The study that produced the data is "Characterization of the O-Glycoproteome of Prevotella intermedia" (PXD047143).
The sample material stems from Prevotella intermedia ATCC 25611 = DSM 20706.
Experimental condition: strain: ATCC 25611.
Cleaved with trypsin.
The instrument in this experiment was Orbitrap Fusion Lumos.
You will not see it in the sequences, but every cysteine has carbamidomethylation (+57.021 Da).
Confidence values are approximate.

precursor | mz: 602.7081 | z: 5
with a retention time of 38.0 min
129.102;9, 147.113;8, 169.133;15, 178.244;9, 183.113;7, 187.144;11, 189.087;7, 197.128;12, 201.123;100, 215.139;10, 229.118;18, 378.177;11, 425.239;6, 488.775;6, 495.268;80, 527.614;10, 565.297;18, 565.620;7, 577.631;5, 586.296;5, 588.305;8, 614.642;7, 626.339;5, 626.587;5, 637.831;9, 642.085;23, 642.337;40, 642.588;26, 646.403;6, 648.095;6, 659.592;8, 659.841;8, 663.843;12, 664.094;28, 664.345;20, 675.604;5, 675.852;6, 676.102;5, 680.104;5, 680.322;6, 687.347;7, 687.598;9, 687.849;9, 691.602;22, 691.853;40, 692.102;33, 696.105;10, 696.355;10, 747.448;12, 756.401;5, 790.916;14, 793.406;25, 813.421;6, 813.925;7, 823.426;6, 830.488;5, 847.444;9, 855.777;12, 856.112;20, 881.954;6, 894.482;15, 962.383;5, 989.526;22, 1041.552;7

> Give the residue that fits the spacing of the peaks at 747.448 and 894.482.
Peak-to-peak difference 147.034; matches methionine (M) with oxidation, residue mass 147.035.

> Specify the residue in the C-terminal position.
K = lysine.

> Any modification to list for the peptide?
Yes, list oxidation on M19.

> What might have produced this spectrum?
DLESPSDKYLVHNKDNIFM[+15.9949]TFRPVK [99%]

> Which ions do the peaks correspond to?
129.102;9 [y(1)-H2O], 147.113;8 [y(1)], 169.133;15 [?], 178.244;9 [?], 183.113;7 [?], 187.144;11 [?], 189.087;7 [?], 197.128;12 [?], 201.123;100 [a(2)], 215.139;10 [?], 229.118;18 [b(2)], 378.177;11 [?], 425.239;6 [?], 488.775;6 [?], 495.268;80 [?], 527.614;10 [?], 565.297;18 [?], 565.620;7 [?], 577.631;5 [?], 586.296;5 [?], 588.305;8 [y(14)+++], 614.642;7 [?], 626.339;5 [?], 626.587;5 [?], 637.831;9 [?], 642.085;23 [?], 642.337;40 [?], 642.588;26 [?], 646.403;6 [y(5)], 648.095;6 [?], 659.592;8 [?], 659.841;8 [?], 663.843;12 [?], 664.094;28 [?], 664.345;20 [?], 675.604;5 [?], 675.852;6 [?], 676.102;5 [?], 680.104;5 [?], 680.322;6 [?], 687.347;7 [?], 687.598;9 [?], 687.849;9 [?], 691.602;22 [?], 691.853;40 [?], 692.102;33 [?], 696.105;10 [?], 696.355;10 [?], 747.448;12 [y(6)], 756.401;5 [y(12)++], 790.916;14 [?], 793.406;25 [?], 813.421;6 [y(13)++], 813.925;7 [y(13)++ isotope], 823.426;6 [y(20)+++], 830.488;5 [y(7)-CH4SO], 847.444;9 [?], 855.777;12 [y(21)+++], 856.112;20 [y(21)+++ isotope], 881.954;6 [y(14)++], 894.482;15 [y(7)], 962.383;5 [?], 989.526;22 [?], 1041.552;7 [y(8)]
Apparently also in the isolation window: LTPVLDPYASK [z=2] - b(2) at 215.14 | y(5) at 565.30 | y(6) at 680.32 | y(7) at 793.41 | y(9) at 989.53